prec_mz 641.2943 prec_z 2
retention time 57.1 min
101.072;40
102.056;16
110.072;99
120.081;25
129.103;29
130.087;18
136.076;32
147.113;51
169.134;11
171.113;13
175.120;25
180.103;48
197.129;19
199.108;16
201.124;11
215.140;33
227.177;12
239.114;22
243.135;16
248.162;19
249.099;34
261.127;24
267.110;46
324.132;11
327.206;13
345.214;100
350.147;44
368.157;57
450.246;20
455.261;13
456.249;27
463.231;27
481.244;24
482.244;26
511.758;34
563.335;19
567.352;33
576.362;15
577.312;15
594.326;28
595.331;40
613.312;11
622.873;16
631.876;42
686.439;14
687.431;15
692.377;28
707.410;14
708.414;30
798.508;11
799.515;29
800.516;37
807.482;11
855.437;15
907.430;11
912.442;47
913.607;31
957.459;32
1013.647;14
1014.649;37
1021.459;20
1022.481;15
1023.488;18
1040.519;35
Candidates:
1) LM(ox)NFM(ox)YFQR - 0.90
Mods: oxidation on M2 and oxidation on M5; Formula: C58H84N14O15S2; Explained intensity: 14%; Bonds covered: 4 of 8; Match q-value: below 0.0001; From protein: Cytoplasmic FMR1-interacting protein 1 (CYFIP1, Q7L576); Taxon: Homo sapiens; Stretches of unproven order: L1-M2, N3-M5, F7-Q8
Peak annotations:
* 175.120 = y1
* 450.246 = y3
* 613.312 = y4
* 1021.459 = y7
* 261.127 = b2
* 957.459 = y7-CH4SO
* 197.129 = b2-CH4SO
* 101.072 = immonium Q
* 120.081 = immonium F
* 136.076 = immonium Y
Probable co-eluting peptide: LEQGYELQFR [z=2] - b2 243.135, y4 563.335, y5 692.377, y6 855.437, y8 1040.519

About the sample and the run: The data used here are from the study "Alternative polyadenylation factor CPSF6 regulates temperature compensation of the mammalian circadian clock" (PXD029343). Organism(s): Homo sapiens. Recorded for this sample: strain: U-2 OS; material: cells. Enzyme: trypsin. Fragmentation was carried out by HCD, with Q Exactive HF as the instrument.